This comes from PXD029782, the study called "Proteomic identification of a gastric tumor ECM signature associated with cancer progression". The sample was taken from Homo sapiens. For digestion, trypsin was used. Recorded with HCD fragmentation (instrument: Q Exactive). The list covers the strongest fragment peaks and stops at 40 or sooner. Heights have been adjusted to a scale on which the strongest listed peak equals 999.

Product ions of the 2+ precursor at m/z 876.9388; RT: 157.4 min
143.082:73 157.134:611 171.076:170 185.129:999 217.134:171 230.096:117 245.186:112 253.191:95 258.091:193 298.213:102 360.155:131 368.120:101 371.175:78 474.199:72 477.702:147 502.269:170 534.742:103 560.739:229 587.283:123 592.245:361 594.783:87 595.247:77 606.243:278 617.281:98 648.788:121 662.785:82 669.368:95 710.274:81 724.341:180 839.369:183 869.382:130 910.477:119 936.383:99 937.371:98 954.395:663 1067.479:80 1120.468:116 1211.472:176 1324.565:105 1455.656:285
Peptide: ALLPFDNLHDDPC(cam)LL (prob. 65%)
Measured neutral mass: 1751.863 Da
Fragment ions:
143.082 73 unknown
157.134 611 a2
171.076 170 unknown
185.129 999 b2
217.134 171 unknown
230.096 117 unknown
245.186 112 y2
253.191 95 unknown
258.091 193 unknown
298.213 102 b3
360.155 131 internal PFD
368.120 101 internal HDD
371.175 78 internal PC(cam)L
474.199 72 internal PFDN
477.702 147 unknown
502.269 170 y4
534.742 103 unknown
560.739 229 unknown
587.283 123 internal PFDNL
592.245 361 unknown
594.783 87 unknown
595.247 77 unknown
606.243 278 unknown
617.281 98 unknown
648.788 121 unknown
662.785 82 unknown
669.368 95 unknown
710.274 81 unknown
724.341 180 internal PFDNLH
839.369 183 unknown
869.382 130 y7
910.477 119 unknown
936.383 99 unknown
937.371 98 unknown
954.395 663 unknown
1067.479 80 unknown
1120.468 116 unknown
1211.472 176 unknown
1324.565 105 unknown
1455.656 285 y12